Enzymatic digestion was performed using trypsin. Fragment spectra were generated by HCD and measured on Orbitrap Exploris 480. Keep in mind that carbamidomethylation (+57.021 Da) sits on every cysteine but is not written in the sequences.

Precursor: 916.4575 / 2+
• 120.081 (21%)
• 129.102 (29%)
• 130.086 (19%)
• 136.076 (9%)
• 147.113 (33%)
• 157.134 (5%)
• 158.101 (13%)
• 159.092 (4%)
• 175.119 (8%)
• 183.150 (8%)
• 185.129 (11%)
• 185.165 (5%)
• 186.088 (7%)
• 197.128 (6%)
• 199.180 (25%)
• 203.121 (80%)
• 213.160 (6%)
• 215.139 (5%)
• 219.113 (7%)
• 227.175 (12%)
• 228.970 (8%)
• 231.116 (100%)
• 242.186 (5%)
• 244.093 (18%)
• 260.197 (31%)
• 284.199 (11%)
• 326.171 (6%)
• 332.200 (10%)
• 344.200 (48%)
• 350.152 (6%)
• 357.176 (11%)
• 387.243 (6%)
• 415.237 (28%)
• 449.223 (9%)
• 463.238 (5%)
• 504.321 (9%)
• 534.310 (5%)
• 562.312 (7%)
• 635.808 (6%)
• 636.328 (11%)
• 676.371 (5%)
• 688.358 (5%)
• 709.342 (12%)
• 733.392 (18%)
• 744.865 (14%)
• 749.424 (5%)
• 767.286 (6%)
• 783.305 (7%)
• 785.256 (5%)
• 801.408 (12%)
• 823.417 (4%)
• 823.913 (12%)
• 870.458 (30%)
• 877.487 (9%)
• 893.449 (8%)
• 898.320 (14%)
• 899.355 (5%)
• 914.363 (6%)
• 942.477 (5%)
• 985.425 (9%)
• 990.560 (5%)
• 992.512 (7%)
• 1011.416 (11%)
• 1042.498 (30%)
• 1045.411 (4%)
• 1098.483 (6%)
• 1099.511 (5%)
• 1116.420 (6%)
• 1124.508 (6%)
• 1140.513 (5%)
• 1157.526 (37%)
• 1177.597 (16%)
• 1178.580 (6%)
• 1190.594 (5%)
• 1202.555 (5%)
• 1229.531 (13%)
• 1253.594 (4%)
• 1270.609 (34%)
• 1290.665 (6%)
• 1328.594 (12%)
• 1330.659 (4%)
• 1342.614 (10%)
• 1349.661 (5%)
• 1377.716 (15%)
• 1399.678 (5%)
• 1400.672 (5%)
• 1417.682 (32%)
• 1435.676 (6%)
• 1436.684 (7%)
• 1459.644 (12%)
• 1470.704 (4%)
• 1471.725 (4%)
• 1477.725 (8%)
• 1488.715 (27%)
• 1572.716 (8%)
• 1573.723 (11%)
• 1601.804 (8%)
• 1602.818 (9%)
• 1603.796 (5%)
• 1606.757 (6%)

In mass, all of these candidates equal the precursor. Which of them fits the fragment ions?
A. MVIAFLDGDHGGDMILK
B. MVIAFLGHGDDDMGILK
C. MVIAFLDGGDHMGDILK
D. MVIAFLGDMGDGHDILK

MVIAFLDGDHGGDMILK (A).

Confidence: 99%
Assigned peaks: 120.08 (Imm-F) | 129.10 (y1-H2O+) | 130.09 (y1-NH3+) | 147.11 (y1+) | 157.13 (internal-IA-CO) | 185.13 (internal-IA) | 185.17 (internal-VI-CO) | 199.18 (internal-IL-CO) | 203.12 (a2+) | 213.16 (internal-VI) | 219.11 (internal-AF) | 227.18 (internal-IL) | 231.12 (b2+) | 242.19 (y2-H2O+) | 260.20 (y2+) | 284.20 (internal-VIA) | 332.20 (internal-IAF) | 344.20 (b3+) | 387.24 (a4+) | 415.24 (b4+) | 504.32 (y4+) | 534.31 (a5+) | 562.31 (b5+) | 635.81 (y12++) | 676.37 (y6+) | 709.34 (y13++) | 733.39 (y7+) | 744.87 (y14++) | 801.41 (y15++) | 870.46 (y8+) | 1042.50 (y10+) | 1157.53 (y11+) | 1253.59 (y12-NH3+) | 1270.61 (y12+) | 1328.59 (b13+) | 1399.68 (y13-H2O+) | 1400.67 (y13-H2O+ M+1) | 1417.68 (y13+) | 1459.64 (b14+) | 1470.70 (y14-H2O+) | 1488.72 (y14+) | 1572.72 (b15+) | 1573.72 (b15+ M+1) | 1601.80 (y15+) | 1602.82 (y15+ M+1)